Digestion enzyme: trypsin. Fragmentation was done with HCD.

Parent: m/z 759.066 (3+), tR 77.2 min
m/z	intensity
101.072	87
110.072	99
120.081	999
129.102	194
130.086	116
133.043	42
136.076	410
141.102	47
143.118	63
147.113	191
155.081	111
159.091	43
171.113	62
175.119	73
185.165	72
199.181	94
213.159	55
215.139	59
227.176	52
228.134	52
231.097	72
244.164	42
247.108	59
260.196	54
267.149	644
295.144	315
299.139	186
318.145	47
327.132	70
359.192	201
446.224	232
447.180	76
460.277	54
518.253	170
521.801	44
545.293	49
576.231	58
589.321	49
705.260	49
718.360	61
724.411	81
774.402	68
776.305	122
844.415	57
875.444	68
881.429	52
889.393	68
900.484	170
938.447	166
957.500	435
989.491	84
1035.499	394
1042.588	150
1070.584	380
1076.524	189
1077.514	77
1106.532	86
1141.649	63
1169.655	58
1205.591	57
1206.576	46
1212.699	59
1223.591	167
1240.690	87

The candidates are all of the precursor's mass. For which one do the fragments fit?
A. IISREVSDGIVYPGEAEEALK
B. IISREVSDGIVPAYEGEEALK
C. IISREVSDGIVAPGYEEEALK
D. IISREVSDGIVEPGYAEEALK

IISREVSDGIVAPGYEEEALK, labeled C.

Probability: 99%
Fragment matches: y1-H2O (129.102), y1-NH3 (130.086), imm Y (136.076), y1 (147.113), a2 (199.181), b2 (227.176), y2 (260.196), PGY internal (318.145), y4 (460.277), y9²⁺ (518.253), PGYEE internal (576.231), y5 (589.321), y6 (718.360), y7 (881.429), b8 (900.484), y8 (938.447), b9 (957.500), y9 (1035.499), a10 (1042.588), b10 (1070.584), y10 (1106.532), b11 (1169.655), a12 (1212.699), b12 (1240.690)